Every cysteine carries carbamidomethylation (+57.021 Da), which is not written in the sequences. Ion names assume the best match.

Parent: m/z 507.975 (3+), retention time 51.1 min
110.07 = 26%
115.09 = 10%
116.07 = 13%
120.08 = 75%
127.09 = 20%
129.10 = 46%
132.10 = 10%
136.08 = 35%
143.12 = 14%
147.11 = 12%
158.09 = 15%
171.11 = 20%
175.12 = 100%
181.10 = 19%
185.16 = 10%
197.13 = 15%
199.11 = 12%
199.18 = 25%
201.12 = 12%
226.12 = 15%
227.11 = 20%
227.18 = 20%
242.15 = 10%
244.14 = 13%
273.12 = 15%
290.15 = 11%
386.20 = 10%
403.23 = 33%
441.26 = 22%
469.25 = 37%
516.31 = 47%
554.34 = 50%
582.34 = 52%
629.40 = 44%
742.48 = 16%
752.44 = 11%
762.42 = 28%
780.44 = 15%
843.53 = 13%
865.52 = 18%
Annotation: 175.12 y1 +R, 290.15 y2 +D, 403.23 y3 +L, 516.31 y4 +L, 629.40 y5 +L, 742.48 y6 +I, 843.53 y7 +T, 244.14 b2 +SR, 469.25 b5 +PGA, 582.34 b6 +L, 780.44 b8 +PT, 158.09 y1-NH3, 273.12 y2-NH3, 386.20 y3-NH3, 554.34 y10-NH3++, 227.11 b2-NH3, 762.42 b8-H2O, 441.26 a5, 752.44 a8, 171.11 internal PT-CO, 181.10 internal PT-H2O, 199.11 internal PT, 199.18 internal IL-CO, 226.12 internal PGA, 227.18 internal IL, 242.15 internal GAL
Plausible peptides: {"SRPGALPTILLLDR": "99%"}
PTMs: none | Elemental formula: C68H120N20O19 | Intensity explained: 68% | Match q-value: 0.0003 | Measured neutral mass: 1520.903 Da

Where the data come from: Enzyme: trypsin. The fragments were produced by HCD.